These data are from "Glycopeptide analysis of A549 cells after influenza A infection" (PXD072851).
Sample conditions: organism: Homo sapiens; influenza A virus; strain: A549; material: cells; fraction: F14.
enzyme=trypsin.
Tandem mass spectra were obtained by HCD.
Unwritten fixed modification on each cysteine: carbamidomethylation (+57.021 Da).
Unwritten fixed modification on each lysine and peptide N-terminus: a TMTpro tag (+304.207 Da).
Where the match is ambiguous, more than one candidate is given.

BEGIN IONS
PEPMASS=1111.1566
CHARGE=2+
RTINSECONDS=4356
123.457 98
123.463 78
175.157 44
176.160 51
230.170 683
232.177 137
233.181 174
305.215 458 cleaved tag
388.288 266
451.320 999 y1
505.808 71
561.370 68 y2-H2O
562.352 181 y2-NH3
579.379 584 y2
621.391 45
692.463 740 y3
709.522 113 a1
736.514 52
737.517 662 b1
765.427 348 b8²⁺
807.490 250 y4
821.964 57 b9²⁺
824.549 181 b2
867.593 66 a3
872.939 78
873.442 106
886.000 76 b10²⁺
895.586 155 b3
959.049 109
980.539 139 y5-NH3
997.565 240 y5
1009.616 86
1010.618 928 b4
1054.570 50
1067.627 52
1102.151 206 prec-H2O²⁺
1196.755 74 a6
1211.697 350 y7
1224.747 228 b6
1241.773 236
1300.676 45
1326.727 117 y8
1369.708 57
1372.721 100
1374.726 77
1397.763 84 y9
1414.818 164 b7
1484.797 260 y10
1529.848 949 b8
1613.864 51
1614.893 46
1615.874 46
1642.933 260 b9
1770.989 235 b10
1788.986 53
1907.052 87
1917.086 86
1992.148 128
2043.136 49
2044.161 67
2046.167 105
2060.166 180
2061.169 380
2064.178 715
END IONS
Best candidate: KSADTLW[+3.9949]DIQK
Probability: 90%
Next best: n/a
Modifications: oxidation to kynurenine on W7
Elemental formula: C81[13C]21H168N18[15N]6O29
Mass error: +2.3 ppm
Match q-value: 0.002
Species: Homo sapiens
Observed mass: 2220.299 Da
Order not shown by the fragments: T5-L6